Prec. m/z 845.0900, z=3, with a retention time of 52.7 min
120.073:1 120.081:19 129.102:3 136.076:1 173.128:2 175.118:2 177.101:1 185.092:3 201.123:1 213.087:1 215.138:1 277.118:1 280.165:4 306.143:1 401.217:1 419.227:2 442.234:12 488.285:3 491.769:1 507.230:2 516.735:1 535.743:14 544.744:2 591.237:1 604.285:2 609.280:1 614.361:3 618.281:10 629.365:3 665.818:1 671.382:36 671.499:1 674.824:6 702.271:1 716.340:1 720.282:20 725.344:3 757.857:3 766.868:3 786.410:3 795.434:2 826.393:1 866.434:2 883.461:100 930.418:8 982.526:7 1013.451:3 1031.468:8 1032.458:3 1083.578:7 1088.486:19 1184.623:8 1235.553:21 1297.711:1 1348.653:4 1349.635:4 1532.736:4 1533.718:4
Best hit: [+42.0106]-GFEESEPLTGFLTTVPDGPTQLR - probable, 90%
Mods: acetylation on the N-terminus
Mass error: +3.9 ppm
Matched intensity: 59%
Cleavages seen: 10 of 22
Protein match: Tenascin-X (TNXB, P22105)
Protein's organism: Homo sapiens
Measured neutral mass: 2532.248 Da
Fragment assignments:
- 883.461: y8
- 671.382: y6
- 120.081: imm. F
- 442.234: y8++
- 1184.623: y11
- 982.526: y9
- 1083.578: y10
- 1349.635: b12
- 1533.718: b14-H2O
- 1032.458: b9
- 185.092: PD-CO internal
- 629.365: PLTGFL internal
- 786.410: y7
- 614.361: y5
- 866.434: y8-NH3
- 175.118: y1
- 173.128: TV-CO internal
- 419.227: LTGF internal
- 1297.711: y12
- 215.138: LT internal
- 201.123: TV internal
- 491.769: y9++
- 213.087: PD internal
- 306.143: TGF internal
- 277.118: FE internal

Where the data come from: Species of origin: Homo sapiens. Protease for the digest: trypsin. Fragmentation | HCD.